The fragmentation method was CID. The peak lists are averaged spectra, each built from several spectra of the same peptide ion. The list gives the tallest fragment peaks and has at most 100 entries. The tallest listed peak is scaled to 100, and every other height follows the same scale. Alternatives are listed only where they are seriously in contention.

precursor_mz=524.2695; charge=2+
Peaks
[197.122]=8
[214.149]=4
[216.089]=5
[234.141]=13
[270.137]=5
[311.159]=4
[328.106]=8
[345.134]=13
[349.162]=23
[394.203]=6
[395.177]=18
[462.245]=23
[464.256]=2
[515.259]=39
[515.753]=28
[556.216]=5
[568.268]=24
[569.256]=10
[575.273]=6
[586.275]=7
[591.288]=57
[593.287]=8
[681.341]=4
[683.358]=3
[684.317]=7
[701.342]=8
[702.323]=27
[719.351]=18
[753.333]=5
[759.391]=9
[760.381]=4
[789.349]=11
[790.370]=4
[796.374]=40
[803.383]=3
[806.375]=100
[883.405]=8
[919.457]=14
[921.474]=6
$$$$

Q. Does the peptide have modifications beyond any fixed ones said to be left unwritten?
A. None to report.

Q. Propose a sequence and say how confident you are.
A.
1. QISQEIDSK (prob. 0.99)

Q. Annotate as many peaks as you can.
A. 234.14 y2, 349.16 y3, 462.25 y4, 591.29 y5, 719.35 y6, 806.38 y7, 919.46 y8, 586.28 b5, 701.34 y6-H2O, 702.32 y6-NH3, 789.35 y7-NH3, 395.18 y7-NH3^2, 568.27 b5-H2O, 681.34 b6-H2O, 796.37 b7-H2O, 883.41 b8-H2O, 214.15 a2, 515.26 precursor-H2O^2, 515.75 precursor-NH3^2, 345.13 int(SQE)

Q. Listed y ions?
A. y2, y3, y4, y5, y6, y7 and y8.

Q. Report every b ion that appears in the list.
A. b5.